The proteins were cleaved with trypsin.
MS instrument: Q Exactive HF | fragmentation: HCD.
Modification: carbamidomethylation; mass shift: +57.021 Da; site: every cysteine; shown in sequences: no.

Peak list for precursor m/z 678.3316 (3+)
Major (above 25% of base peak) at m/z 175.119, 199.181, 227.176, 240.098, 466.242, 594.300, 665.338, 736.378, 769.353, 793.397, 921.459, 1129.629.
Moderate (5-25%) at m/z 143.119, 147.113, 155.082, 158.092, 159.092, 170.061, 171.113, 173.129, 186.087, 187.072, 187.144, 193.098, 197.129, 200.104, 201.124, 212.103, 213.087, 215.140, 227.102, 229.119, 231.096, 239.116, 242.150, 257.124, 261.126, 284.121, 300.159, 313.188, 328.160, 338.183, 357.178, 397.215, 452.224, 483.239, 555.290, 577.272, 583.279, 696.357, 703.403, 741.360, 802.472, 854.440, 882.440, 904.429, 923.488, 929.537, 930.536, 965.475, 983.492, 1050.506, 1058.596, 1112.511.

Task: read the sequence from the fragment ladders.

The precursor ion at m/z 678.3316 carries charge 3+, so its neutral mass is 2031.973 Da.

The y series goes from the C-terminus, and its starting value is water plus a proton (19.018):
y1 175.119: +156.101 = R
y2 338.183: +163.064 = Y
y3 466.242: +128.059 = Q
y4 594.300: +128.058 = Q
y5 665.338: +71.038 = A
y6 736.378: +71.040 = A
y7 793.397: +57.019 = G
y8 921.459: +128.062 = Q
y9 1050.506: +129.047 = E
Last y ion to MH+: 982.47 = residues left unassigned

The b series is read from the N-terminus and starts from a proton (1.007):
b ion 769.353: +768.346 = residues left unassigned
b ion 882.440: +113.087 = L/I
b ion 983.492: +101.052 = T

The steps fix [768.346 Da]LTEQGAAQQYR, where a mass stands for residues that they leave open. L stands for leucine or isoleucine, which have the same mass.

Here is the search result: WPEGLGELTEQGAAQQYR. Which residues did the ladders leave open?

WPEGLGE weighs 768.344, for the gap of 768.346.
The peptide's calculated mass is 2031.965 Da.

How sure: secure, 99%
Fragment annotation:
175.119: y1 +R
338.183: y2 +Y
466.242: y3 +Q
594.300: y4 +Q
665.338: y5 +A
736.378: y6 +A
793.397: y7 +G
921.459: y8 +Q
1050.506: y9 +E
769.353: b7
882.440: b8 +L
983.492: b9 +T
158.092: y1-NH3
577.272: y4-NH3
904.429: y8-NH3
965.475: b9-H2O
741.360: a7
854.440: a8
143.119: GL-CO internal
171.113: GL internal
186.087: QG internal
187.072: EG internal
187.144: LT-CO internal
197.129: LT-H2O internal
200.104: AQ internal
213.087: TE-H2O internal
215.140: LT internal
227.102: PE internal
231.096: TE internal
257.124: QQ internal
300.159: EGL internal
328.160: AQQ internal
357.178: EGLG internal
159.092: W immonium